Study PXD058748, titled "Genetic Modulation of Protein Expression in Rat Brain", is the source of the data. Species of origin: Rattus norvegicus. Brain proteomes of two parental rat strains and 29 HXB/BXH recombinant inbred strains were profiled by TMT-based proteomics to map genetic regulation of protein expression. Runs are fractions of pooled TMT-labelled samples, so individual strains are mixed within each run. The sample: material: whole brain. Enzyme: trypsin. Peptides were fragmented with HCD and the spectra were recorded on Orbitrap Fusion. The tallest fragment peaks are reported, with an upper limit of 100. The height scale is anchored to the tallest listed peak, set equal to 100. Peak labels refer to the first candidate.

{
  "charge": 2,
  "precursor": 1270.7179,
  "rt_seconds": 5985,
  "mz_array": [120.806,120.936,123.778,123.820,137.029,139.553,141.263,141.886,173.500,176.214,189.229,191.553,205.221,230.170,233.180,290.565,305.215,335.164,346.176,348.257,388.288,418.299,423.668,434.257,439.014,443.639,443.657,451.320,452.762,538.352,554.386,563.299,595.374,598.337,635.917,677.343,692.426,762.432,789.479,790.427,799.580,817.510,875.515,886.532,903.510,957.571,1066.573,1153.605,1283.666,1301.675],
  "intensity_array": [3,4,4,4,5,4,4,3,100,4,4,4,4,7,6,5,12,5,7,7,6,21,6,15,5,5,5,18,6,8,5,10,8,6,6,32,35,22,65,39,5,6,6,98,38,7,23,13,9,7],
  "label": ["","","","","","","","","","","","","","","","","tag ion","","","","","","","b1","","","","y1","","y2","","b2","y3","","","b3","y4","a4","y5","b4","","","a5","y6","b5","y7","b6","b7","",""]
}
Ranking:
- [+304.2071]-EENIIYSFLGLAPPPGSK[+304.2071], 99%
PTMs: a TMTpro tag on the N-terminus and a TMTpro tag on K18; Elemental formula: C106[13C]14H188N22[15N]4O33; Calculated mass: 2539.4183 Da; Precursor error: +1.2 ppm; Bond coverage: 14 of 17; Protein match: SH3 domain binding glutamate-rich protein (Sh3bgr, D4AAC3); Protein positions: 87-104; Organism: Rattus norvegicus